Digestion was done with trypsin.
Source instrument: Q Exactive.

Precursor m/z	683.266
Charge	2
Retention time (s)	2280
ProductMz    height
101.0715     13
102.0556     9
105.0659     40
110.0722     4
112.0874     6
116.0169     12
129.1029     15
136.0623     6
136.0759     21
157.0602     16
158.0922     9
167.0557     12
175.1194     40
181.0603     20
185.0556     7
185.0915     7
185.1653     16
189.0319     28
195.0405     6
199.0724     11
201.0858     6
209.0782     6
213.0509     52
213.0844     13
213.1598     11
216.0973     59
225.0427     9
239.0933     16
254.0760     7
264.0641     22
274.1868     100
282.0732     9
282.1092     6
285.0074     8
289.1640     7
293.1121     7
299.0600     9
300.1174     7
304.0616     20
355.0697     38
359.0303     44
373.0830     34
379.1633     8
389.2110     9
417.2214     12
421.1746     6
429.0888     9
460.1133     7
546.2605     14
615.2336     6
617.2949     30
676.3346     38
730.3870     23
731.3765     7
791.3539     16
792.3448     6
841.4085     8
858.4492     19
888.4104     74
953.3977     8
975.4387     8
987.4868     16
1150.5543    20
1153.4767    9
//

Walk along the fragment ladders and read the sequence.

Precursor: m/z 683.266; charge: 2+; neutral mass: 1364.517 Da.

Take water plus a proton (19.018) as the start and read the y series from the C-terminus:
y1 175.1194: +156.1016 = R
y2 274.1868: +99.0674 = V
y3 389.2110: +115.0242 = D
y? 676.3346: +287.1236 = a gap that could be M + R, or T + W
y? 791.3539: +115.0193 = D
y? 888.4104: +97.0565 = P
y? 975.4387: +87.0283 = S
Last y ion to whole peptide (MH+): 390.09 = a gap, left open

b series from the N-terminal end, starting value H+ (1.007):
b1 189.0319: +188.0246 = C(+57.02) with the terminal +27.99
b2 304.0616: +115.0297 = D

The complement of y 975.4387 lies 87.03 from b 304.0616: S

Partial sequence: [Formyl]-C[Carbamidomethyl]DSSPD[287.1236 Da]DVR.

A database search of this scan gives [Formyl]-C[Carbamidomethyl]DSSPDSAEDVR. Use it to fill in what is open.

Gap 287.1236 -> SAE (287.112)
The whole peptide comes to 1364.515 Da, against 1364.517 measured.

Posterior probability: 0.90
Fragment ions: 102.0556 is E immonium; 112.0874 is R-NH3 immonium; 158.0922 is y_1-NH3; 175.1194 is y_1; 189.0319 is b_1; 274.1868 is y_2; 282.1092 is int. SPD-H2O; 300.1174 is int. SPD; 304.0616 is b_2; 373.0830 is b_3-H2O; 389.2110 is y_3; 460.1133 is b_4-H2O; 676.3346 is y_6; 791.3539 is y_7; 888.4104 is y_8; 975.4387 is y_9